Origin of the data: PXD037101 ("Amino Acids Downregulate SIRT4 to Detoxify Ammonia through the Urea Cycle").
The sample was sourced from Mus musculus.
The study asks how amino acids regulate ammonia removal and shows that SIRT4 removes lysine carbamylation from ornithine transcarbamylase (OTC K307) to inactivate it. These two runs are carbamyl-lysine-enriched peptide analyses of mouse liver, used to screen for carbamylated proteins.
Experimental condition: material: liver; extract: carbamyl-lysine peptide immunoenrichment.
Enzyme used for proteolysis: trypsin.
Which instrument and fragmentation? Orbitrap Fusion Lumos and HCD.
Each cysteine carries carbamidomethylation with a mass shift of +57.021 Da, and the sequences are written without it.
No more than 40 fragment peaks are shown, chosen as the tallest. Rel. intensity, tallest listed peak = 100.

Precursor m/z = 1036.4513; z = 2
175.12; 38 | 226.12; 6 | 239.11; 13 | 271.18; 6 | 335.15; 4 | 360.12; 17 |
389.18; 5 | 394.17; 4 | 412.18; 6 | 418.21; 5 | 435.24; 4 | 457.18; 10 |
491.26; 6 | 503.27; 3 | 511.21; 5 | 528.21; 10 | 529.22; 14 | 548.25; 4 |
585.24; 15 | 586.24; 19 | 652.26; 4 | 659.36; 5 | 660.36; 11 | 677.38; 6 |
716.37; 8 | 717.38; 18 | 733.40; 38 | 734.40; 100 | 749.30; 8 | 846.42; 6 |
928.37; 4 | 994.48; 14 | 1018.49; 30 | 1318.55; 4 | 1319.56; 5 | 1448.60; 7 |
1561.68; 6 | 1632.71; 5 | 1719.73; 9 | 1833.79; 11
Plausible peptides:
  THNSALEYN[+0.9840]IFEGMECR | probable, 90%
Modified residues: deamidation on N9
Elemental formula: C87H130N24O31S2
Matched intensity: 21%
Bonds covered: 10 of 16
Peak labels: y1 (175.12), y2 (335.15), y5 (652.26), y7 (928.37), y10 (1319.56), y11 (1448.60), y12 (1561.68), y13 (1632.71), y14 (1719.73), y15 (1833.79), b2 (239.11)